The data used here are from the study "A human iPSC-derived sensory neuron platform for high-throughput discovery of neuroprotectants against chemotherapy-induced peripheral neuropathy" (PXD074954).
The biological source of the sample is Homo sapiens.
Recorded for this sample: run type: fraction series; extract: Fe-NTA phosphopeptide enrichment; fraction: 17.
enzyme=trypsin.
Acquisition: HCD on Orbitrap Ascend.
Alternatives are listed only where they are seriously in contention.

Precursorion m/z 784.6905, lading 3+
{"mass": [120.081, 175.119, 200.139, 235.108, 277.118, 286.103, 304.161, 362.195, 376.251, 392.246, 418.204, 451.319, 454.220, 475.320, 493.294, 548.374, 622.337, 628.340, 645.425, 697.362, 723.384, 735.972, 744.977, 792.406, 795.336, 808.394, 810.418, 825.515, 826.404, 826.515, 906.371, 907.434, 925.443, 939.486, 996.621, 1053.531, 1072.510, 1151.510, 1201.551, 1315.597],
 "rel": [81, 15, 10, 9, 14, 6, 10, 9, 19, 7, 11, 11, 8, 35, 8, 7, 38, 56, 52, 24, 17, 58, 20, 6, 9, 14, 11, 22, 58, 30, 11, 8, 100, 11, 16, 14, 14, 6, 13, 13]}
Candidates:
#1 (tmtpro)-STETSDFENIES(ph)PLNER, probability 99%
Calculated mass: 2351.0491 Da
Matched intensity: 63%
Bond coverage: 14 of 16
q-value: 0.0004
Protein match: Ubiquitin carboxyl-terminal hydrolase 47 (USP47, Q96K76)
Location: 899-915
Neutral mass: 2351.050 Da
Fragment matches:
925.443	b6+
120.081	immonium F
826.404	y7-H3PO4+
628.340	y5+
622.337	b3+
697.362	y6-H3PO4+
723.384	b4+
175.119	y1+
1072.510	b7+
1053.531	y9-H3PO4+
277.118	int. FE
1315.597	b9+
1201.551	b8+
906.371	y7-H2O+
810.418	b5+
418.204	y3+
939.486	y8-H3PO4+
304.161	y2+
795.336	y6+
493.294	b2+
907.434	b6-H2O+
392.246	b1+
1151.510	y9+
792.406	b5-H2O+